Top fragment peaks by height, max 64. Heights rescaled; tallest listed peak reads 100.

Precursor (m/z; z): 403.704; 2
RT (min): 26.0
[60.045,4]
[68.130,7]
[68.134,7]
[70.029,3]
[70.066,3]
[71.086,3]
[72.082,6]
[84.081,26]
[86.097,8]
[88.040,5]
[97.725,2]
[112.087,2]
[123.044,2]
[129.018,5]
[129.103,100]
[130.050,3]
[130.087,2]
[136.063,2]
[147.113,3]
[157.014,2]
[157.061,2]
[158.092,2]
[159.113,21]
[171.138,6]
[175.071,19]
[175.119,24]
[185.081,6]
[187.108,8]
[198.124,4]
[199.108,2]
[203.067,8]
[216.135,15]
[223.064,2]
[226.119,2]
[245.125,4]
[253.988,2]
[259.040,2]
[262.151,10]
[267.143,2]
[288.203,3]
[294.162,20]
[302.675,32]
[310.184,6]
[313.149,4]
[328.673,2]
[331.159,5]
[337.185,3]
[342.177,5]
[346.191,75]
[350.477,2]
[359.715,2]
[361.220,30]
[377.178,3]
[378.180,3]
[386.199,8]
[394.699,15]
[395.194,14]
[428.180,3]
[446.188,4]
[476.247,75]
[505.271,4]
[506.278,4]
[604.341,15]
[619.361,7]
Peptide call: DSKDVSR
Certainty: 99%
Could also be: none close
Molecular formula: C31H55N11O14 | Calculated mass: 805.3930 Da | Explained intensity: 66% | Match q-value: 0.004 | Species: Staphylococcus aureus | Neutral mass: 805.393 Da | Termini: one end was not made by the enzyme | Residues the ladder does not order: none
Fragment annotation:
ion	m/z
imm S	60.05
imm V	72.08
imm K-NH3	84.08
a1+	88.04
imm R-NH3	112.09
y1-NH3+	158.09
int. VS-CO	159.11
a2+	175.07
y1+	175.12
int. VS	187.11
int. SK-H2O	198.12
b2+	203.07
int. SK	216.14
y2-NH3+	245.13
y2+	262.15
y5-NH3++	294.16
y5++	302.68
b3-H2O+	313.15
b3+	331.16
y6-H2O++	337.19
y6++	346.19
y3+	361.22
parent-H2O++	394.70
parent-NH3++	395.19
b4-H2O+	428.18
b4+	446.19
y4+	476.25
y5+	604.34

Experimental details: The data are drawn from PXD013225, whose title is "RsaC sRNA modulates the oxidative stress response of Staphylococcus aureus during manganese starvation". The biological material was derived from Staphylococcus aureus. The peptides result from digestion with trypsin.